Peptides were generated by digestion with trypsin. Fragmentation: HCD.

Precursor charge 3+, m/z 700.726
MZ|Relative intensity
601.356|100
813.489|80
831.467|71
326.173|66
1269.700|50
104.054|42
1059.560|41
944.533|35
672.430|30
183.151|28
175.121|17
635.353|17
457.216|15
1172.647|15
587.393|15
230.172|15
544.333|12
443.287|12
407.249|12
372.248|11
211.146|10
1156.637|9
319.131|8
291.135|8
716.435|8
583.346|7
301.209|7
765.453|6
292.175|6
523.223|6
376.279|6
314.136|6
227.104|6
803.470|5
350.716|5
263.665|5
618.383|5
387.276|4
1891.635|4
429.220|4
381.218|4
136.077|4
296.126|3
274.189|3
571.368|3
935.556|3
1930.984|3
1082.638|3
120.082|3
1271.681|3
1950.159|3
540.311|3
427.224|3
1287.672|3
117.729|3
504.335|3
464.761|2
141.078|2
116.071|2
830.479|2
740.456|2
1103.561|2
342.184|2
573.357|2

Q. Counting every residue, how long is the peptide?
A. The peptide has 18 residues.

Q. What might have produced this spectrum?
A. (tmt)-AAATGVMPLDMPESILVR
Confidence in the match: high
Other candidates: none

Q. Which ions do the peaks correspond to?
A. M immonium at 104.05, y1 at 175.12, internal-PL-28 at 183.15, internal-PL at 211.15, internal-PE at 227.10, whole tag at 230.17, y2 at 274.19, internal-PES-18 at 296.13, b1 at 301.21, internal-PES at 314.14, internal-PLD at 326.17, b2 at 372.25, y3 at 387.28, y7^2+ at 407.25, internal-PESI at 427.22, b3 at 443.29, internal-MPLD at 457.22, internal-PESIL at 540.31, b4 at 544.33, a5 at 573.36, b5-18 at 583.35, y5 at 587.39, b5 at 601.36, y11^2+ at 635.35, y6 at 716.44, a7 at 803.47, y7 at 813.49, b7 at 831.47, y8 at 944.53, y9 at 1059.56, b10 at 1156.64, y10 at 1172.65, y11 at 1269.70, b11 at 1287.67

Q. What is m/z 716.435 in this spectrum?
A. The ion at m/z 716.435 is y6, corresponding to the last 6 residues (ESILVR), charge 1+.